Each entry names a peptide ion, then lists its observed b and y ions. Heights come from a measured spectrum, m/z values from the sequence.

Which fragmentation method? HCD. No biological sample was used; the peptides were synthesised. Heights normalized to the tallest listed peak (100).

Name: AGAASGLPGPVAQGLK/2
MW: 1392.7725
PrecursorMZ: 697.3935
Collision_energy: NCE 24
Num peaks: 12
129.066 3 b2
147.113 8 y1
200.103 9 b3
271.140 6 b4
358.172 6 b5
415.194 6 b6
433.758 5 y9++
528.278 29 b7
866.509 100 y9
979.594 4 y10
1036.615 8 y11
1123.647 7 y12

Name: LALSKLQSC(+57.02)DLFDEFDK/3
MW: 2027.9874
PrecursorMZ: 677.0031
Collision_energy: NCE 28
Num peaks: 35
147.113 6 y1
185.128 52 b2
262.140 7 y2
298.213 4 b3
377.745 1 b7++
385.245 1 b4
400.677 1 y6++
409.208 9 y3
501.276 1 b9++
513.340 4 b5
538.251 12 y4
558.790 4 b10++
594.747 1 y9++
615.332 1 b11++
626.424 2 b6
638.264 1 y10++
653.278 16 y5
702.293 1 y11++
754.482 5 b7
758.835 1 y12++
800.346 30 y6
822.882 16 y13++
841.514 1 b8
866.398 46 y14++
913.430 14 y7
922.940 100 y15++
958.459 48 y16++
1001.545 1 b9
1028.457 13 y8
1116.572 7 b10
1188.488 4 y9
1229.656 1 b11
1275.520 14 y10
1403.578 6 y11
1516.662 5 y12

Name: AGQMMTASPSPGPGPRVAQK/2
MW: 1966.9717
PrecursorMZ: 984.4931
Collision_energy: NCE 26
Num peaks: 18
257.124 20 b3
275.171 4 y2
388.165 9 b4
519.205 22 b5
620.253 16 b6
691.290 22 b7
725.394 7 y15++
778.322 28 b8
790.914 6 y16++
852.505 14 y8
856.435 23 y17++
911.440 26 b19++
920.464 15 y18++
1006.579 45 y10
1190.664 100 y12
1277.696 60 y13
1348.733 31 y14
1449.781 22 y15

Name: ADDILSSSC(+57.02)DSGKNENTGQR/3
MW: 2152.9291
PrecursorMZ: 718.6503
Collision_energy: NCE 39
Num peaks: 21
175.119 39 y1
187.071 48 b2
302.098 100 b3
360.199 13 y3
415.182 11 b4
461.247 11 y4
502.249 7 y9++
545.765 13 y10++
575.290 17 y5
683.294 19 y12++
704.332 27 y6
726.810 13 y13++
770.326 8 y14++
813.842 17 y15++
818.375 40 y7
870.384 8 y16++
946.470 10 y8
1003.492 25 y9
1090.524 27 y10
1205.551 15 y11
1452.613 7 y13

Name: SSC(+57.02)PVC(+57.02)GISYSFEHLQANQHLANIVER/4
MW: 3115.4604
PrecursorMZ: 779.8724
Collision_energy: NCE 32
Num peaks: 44
175.071 13 b2
175.119 47 y1
304.162 8 y2
335.102 25 b3
403.230 21 y3
432.155 7 b4
476.272 22 y8++
516.314 10 y4
531.223 9 b5
548.297 14 y14+++
597.323 8 y10++
630.357 32 y5
632.841 12 y11++
640.334 7 y16+++
669.345 15 y17+++
701.394 100 y6
723.699 8 y18+++
752.710 43 y19+++
753.413 56 y13++
790.405 12 y20+++
809.412 30 y21+++
814.478 59 y7
821.942 48 y14++
862.755 62 y22+++
886.464 18 y15++
895.778 8 y23+++
928.129 47 y24+++
951.537 36 y8
959.998 26 y16++
981.457 6 b26+++
981.473 6 y25+++
1003.514 54 y17++
1079.596 11 y9
1085.045 38 y18++
1128.561 100 y19++
1185.104 9 y20++
1193.639 16 y10
1213.614 50 y21++
1264.676 20 y11
1293.630 49 y22++
1343.164 6 y23++
1392.734 21 y12
1505.818 9 y13
1642.877 6 y14

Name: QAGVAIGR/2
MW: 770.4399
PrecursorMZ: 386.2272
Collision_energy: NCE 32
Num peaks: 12
175.119 14 y1
200.103 6 b2
208.634 1 y4++
232.140 22 y2
257.124 2 b3
258.169 1 y5++
345.224 26 y3
416.262 100 y4
515.330 10 y5
572.352 81 y6
597.336 1 b7
643.389 20 y7

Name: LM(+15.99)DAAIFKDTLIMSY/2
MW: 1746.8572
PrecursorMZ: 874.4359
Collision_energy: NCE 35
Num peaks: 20
182.081 56 y1
261.127 32 b2
269.113 100 y2
376.154 43 b3
400.154 15 y3
447.191 22 b4
511.255 5 b9++
518.228 40 b5
561.779 12 b10++
618.321 6 b11++
631.312 22 b6
778.380 9 b7
906.475 3 b8
970.491 4 y8
1021.502 6 b9
1117.560 4 y9
1122.550 15 b10
1235.634 17 b11
1348.718 4 b12
1487.745 2 y13

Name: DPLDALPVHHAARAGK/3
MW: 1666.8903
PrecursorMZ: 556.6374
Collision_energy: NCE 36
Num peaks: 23
147.113 2 y1
204.134 1 y2
213.087 38 b2
275.171 1 y3
326.171 22 b3
355.706 23 y7++
424.236 50 y8++
431.272 3 y4
441.198 13 b4
473.770 3 y9++
502.310 13 y5
512.235 9 b5
522.297 100 y10++
573.347 41 y6
578.839 19 y11++
614.357 16 y12++
625.319 5 b6
671.871 44 y13++
710.406 64 y7
728.413 24 y14++
847.465 31 y8
946.533 9 y9
1043.586 49 y10

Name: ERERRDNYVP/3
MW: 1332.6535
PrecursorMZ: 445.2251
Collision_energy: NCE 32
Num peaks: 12
116.071 100 y1
215.139 4 y2
286.151 3 b2
364.202 8 b5++
415.194 4 b3
421.715 12 b6++
460.241 1 y7++
478.736 23 b7++
524.762 1 y8++
560.268 51 b8++
571.295 2 b4
609.802 22 b9++